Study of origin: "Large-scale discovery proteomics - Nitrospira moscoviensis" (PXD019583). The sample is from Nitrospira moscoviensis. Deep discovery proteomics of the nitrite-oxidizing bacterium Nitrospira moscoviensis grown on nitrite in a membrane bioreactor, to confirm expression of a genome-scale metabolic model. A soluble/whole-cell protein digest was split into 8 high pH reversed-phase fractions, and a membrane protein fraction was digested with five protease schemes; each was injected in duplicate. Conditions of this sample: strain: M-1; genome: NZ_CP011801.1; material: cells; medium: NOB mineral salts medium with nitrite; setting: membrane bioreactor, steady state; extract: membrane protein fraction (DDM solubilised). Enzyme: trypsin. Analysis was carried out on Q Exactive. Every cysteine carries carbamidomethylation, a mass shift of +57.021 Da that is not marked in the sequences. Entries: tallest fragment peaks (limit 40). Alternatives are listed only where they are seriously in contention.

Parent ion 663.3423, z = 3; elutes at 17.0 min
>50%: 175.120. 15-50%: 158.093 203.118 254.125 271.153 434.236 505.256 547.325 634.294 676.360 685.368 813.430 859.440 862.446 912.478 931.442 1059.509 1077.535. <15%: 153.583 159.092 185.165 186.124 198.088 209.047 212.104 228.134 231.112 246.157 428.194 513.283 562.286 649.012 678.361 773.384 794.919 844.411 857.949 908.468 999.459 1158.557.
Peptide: NRELTAQVQSAREQMAR
Confidence: 0.99
Mods: none
Molecular formula: C79H138N30O28S
Monoisotopic mass: 1987.0018 Da
Error: +1.7 ppm
Share of listed intensity explained: 57%
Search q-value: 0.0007
Protein match: LysM domain-containing protein (NITMOv2_2298, A0A0K2GCW8)
Location: 81-97
Protein's organism: Nitrospira moscoviensis
Peaks accounted for: 175.12 = y1 | 246.16 = y2 | 505.26 = y4 | 634.29 = y5 | 794.92 = y14²⁺ | 859.44 = y15²⁺ | 271.15 = b2 | 513.28 = b4 | 685.37 = b6 | 813.43 = b7 | 158.09 = y1-NH3 | 773.38 = y6-NH3 | 844.41 = y7-NH3 | 931.44 = y8-NH3 | 1059.51 = y9-NH3 | 1158.56 = y10-NH3 | 254.13 = b2-NH3 | 228.13 = QV internal